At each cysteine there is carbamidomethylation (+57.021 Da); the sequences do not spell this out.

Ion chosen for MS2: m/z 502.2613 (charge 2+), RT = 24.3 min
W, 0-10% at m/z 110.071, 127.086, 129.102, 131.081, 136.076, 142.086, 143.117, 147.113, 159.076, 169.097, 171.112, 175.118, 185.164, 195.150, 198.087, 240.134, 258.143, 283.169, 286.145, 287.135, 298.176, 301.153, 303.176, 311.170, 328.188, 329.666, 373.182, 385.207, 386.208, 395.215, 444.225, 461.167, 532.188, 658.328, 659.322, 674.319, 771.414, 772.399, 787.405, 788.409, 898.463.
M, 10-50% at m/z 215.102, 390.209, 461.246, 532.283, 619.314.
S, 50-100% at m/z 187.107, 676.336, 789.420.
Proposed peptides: {"DVLGSAASGAR": 0.99}
Precursor error: -1.4 ppm; Protein: Calcium-dependent secretion activator 1 (Cadps, Q80TJ1); Protein's organism: Mus musculus; Order not fixed by the main ion series: D1-V2, G9-A10
Identified fragments:
- 131.081: internal SA-CO
- 143.117: internal LG-CO
- 159.076: internal SA
- 171.112: internal LG
- 175.118: y1+
- 187.107: a2+
- 215.102: b2+
- 240.134: internal LGS-H2O
- 258.143: internal LGS
- 287.135: internal GSAA
- 301.153: y7-H2O++
- 303.176: y3+
- 328.188: b3+
- 329.666: y8-H2O++
- 373.182: y4-NH3+
- 385.207: b4+
- 386.208: y9-H2O++
- 390.209: y4+
- 395.215: y9++
- 461.246: y5+
- 532.283: y6+
- 619.314: y7+
- 658.328: y8-H2O+
- 676.336: y8+
- 771.414: y9-H2O+
- 772.399: y9-NH3+
- 789.420: y9+

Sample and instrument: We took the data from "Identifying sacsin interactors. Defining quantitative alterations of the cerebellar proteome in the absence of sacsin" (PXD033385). The study's record names Homo sapiens and Mus musculus. Experimental condition: strain: C57BL/6; material: cerebellum; genotype: wild type; extract: whole tissue lysate (8 M urea); method: Orbitrap Exploris 480. Digestion enzyme: trypsin. Frag. method: HCD.